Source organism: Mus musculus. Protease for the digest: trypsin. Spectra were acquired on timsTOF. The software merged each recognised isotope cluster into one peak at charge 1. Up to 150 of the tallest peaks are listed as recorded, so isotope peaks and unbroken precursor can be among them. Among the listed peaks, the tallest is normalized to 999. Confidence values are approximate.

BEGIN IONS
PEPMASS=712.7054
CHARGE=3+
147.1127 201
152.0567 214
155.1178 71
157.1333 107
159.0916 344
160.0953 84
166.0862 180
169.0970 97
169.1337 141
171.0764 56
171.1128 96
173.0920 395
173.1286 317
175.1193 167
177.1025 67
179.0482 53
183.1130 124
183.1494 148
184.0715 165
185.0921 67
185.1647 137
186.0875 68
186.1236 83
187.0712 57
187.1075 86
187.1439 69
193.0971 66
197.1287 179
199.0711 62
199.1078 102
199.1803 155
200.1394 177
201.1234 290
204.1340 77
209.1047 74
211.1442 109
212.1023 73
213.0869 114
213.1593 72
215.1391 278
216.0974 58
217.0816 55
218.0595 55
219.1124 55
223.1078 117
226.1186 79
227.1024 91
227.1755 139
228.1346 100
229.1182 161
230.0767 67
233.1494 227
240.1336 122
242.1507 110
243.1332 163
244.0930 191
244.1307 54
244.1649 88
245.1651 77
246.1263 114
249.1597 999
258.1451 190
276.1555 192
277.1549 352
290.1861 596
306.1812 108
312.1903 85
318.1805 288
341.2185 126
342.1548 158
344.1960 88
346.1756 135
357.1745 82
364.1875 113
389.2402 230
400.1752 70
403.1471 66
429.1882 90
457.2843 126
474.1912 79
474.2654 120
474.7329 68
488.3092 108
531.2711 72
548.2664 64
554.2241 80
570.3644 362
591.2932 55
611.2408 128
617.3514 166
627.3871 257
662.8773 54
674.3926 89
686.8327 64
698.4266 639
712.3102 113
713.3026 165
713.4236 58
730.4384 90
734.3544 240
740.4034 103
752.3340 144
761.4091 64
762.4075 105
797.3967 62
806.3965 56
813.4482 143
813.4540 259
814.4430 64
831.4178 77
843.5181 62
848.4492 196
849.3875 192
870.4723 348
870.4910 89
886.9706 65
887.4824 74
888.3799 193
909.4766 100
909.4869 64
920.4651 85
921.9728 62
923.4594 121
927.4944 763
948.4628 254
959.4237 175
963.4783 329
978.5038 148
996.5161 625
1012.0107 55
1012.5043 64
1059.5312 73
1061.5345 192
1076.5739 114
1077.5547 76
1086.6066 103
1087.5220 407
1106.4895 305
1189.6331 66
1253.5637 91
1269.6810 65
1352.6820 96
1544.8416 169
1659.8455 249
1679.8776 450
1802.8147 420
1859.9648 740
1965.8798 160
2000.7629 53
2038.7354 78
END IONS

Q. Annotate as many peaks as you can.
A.
147.1127 → y1 +K
276.1555 → y2 +E
389.2402 → y3 +I
488.3092 → y4 +V
617.3514 → y5 +E
730.4384 → y6 +I
843.5181 → y7 +L
1086.6066 → y9 +DQ
1659.8455 → y14
886.9706 → y15++ +L
1859.9648 → y16 +S
1012.0107 → y17++ +Y
277.1549 → b2 +LY
364.1875 → b3 +S
258.1451 → y2-H2O
662.8773 → y11-H2O++
346.1756 → b3-H2O
921.9728 → b16-H2O++
249.1597 → a2
1012.5043 → y17++ iso1

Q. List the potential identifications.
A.
- LYSLDSDQKDQLIEVIEK (confidence 99%)

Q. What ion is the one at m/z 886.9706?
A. Peak at m/z 886.9706, assigned y15++: the last 15 residues (LDSDQKDQLIEVIEK), charge 2+.

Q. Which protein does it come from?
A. AP-3 complex subunit beta-2 (Ap3b2, Q9JME5), residues 172 to 189.